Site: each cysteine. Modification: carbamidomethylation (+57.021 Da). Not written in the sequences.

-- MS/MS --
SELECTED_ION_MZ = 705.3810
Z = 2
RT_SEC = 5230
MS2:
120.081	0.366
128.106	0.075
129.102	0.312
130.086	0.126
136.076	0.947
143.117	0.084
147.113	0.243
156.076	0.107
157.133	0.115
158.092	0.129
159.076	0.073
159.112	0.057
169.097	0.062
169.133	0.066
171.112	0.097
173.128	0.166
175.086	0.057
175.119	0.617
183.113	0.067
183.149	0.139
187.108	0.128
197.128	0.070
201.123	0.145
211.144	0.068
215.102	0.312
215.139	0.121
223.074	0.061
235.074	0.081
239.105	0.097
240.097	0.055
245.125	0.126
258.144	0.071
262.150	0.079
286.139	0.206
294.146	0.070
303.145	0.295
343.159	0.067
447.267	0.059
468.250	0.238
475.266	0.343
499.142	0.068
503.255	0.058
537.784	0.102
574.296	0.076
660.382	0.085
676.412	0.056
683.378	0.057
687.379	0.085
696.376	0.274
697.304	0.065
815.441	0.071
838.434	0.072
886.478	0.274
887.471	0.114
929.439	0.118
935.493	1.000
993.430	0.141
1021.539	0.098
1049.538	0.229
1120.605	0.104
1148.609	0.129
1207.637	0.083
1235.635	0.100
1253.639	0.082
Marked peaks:
128.11: a1
136.08: Y immonium
143.12: int. VA-CO
158.09: y1-NH3
159.11: int. SV-CO
169.10: int. SV-H2O
171.11: int. VA
175.12: y1
187.11: int. SV
245.13: y2-NH3
258.14: int. SVA
262.15: y2
447.27: a3
468.25: y9++
475.27: b3
537.78: y10-NH3++
696.38: p-H2O++
815.44: b7
838.43: y8
886.48: b8
935.49: y9
1021.54: a9
1049.54: b9
1148.61: b10
1235.64: b11
Potential peptides:
  (ac)-LYRPGSVAYVSR, probability 55%

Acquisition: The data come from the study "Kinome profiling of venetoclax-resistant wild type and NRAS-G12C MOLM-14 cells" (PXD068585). The sample under study is from Homo sapiens. Experimental condition: strain: MOLM-14; material: cells; genotype: NRAS G12C; extract: multiplexed kinase inhibitor bead enrichment. Protein digestion was performed with trypsin. Precursors were fragmented using HCD; instrument: Q Exactive HF.